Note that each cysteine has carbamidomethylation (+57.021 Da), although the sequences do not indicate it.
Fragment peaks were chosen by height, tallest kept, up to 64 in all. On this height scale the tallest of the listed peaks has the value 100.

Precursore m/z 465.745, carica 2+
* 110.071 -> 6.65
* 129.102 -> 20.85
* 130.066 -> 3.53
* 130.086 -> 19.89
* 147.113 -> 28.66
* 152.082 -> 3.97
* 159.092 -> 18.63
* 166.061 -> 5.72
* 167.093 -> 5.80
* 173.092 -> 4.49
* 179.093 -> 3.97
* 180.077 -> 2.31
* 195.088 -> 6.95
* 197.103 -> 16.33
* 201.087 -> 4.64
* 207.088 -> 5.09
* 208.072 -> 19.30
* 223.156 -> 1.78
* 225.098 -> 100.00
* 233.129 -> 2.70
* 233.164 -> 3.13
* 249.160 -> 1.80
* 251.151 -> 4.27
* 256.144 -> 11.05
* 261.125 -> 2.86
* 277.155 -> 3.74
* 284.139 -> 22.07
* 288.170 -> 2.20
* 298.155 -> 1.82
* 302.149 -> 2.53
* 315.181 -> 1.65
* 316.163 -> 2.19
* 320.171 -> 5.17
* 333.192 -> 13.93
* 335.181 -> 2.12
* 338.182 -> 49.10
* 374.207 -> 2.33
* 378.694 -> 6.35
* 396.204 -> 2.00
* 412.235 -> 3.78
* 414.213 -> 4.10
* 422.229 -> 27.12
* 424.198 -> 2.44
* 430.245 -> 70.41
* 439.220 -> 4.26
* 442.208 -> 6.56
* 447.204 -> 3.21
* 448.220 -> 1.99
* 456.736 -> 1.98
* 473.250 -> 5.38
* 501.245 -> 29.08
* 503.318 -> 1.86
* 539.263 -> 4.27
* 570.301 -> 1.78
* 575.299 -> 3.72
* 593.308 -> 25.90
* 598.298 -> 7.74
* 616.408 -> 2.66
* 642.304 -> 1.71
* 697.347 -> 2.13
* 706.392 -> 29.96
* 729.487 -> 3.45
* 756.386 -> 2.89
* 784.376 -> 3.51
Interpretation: SHLYPWK
Posterior probability: 99%
Molecular formula: C46H63N11O10
Calculated mass: 929.4759 Da
Bonds covered: 6 of 6
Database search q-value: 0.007
Neutral mass: 929.475 Da
Identified fragments: 110.071 -> imm H, 129.102 -> y1-H2O, 130.086 -> y1-NH3, 147.113 -> y1, 159.092 -> imm W, 197.103 -> a2, 207.088 -> b2-H2O, 223.156 -> int HL-CO, 225.098 -> b2, 233.129 -> int YP-CO, 249.160 -> int LY-CO, 251.151 -> int HL, 256.144 -> int PW-CO, 261.125 -> int YP, 277.155 -> int LY, 284.139 -> int PW, 315.181 -> y2-H2O, 316.163 -> y2-NH3, 320.171 -> b3-H2O, 333.192 -> y2, 338.182 -> b3, 374.207 -> int LYP, 412.235 -> y3-H2O, 414.213 -> int HLY, 422.229 -> y6^2, 430.245 -> y3, 447.204 -> int YPW, 456.736 -> precursor-H2O^2, 473.250 -> a4, 501.245 -> b4, 570.301 -> a5, 575.299 -> y4-H2O, 593.308 -> y4, 598.298 -> b5, 706.392 -> y5, 756.386 -> a6, 784.376 -> b6

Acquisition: Conditions of this sample: run type: standard; material: synthetic tryptic peptide pool. Measured on Orbitrap Fusion ETD (HCD). The peptides are synthetic standards.